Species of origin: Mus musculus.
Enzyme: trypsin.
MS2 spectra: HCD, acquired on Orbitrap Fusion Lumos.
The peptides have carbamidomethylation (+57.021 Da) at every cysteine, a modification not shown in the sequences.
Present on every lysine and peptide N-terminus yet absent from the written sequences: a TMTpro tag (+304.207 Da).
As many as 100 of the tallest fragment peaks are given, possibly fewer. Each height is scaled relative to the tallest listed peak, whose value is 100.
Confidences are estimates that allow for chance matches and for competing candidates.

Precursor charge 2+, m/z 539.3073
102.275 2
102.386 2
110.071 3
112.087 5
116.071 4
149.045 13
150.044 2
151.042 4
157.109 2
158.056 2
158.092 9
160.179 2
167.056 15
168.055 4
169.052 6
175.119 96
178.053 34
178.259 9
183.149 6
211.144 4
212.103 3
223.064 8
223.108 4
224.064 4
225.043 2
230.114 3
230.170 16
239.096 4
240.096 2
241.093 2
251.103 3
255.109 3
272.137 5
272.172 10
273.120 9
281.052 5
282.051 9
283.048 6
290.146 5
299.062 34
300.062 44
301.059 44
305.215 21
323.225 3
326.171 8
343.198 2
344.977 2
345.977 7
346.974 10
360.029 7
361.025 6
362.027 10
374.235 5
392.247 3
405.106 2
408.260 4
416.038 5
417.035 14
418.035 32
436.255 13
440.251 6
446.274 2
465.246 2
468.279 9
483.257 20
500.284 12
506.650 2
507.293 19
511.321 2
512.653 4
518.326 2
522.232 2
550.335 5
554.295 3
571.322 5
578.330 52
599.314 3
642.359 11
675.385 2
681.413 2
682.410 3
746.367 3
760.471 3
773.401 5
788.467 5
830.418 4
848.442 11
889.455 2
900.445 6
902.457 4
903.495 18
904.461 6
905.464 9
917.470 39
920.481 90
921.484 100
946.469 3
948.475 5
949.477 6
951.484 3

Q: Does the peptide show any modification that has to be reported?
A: Nope.

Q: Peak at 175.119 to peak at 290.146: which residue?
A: A residue mass of 115.027, that of aspartate (D), matches the observed gap of 115.027.

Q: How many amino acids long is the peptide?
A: Peptide length = 7 residues.

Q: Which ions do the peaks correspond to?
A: y1 175.12; y2 290.15; y4 500.28; y5 571.32; y6 642.36; b1 436.26; b2 507.29; b3 578.33; b4 675.39; b5 788.47; b6 903.50; y1-H2O 157.11; y1-NH3 158.09; y2-H2O 272.14; y2-NH3 273.12; y4-NH3 483.26; y5-NH3 554.30; a1 408.26; a3 550.34; a5 760.47; int. PID 326.17; imm. R-NH3 112.09; cleaved tag 305.22

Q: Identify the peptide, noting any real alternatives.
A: MAAPIDR
Probability: 99%
Lower-ranked matches: none close

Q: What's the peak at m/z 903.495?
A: Peak at m/z 903.495, assigned b6: the first 6 residues (MAAPID), charge 1+.

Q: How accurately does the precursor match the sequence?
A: Theoretical m/z 539.3059; mass error +2.5 ppm.

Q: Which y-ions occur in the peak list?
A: y1, y2, y4, y5 and y6.

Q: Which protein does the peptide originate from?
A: Heterogeneous nuclear ribonucleoprotein M (Hnrnpm, Q9D0E1), residues 496 to 502.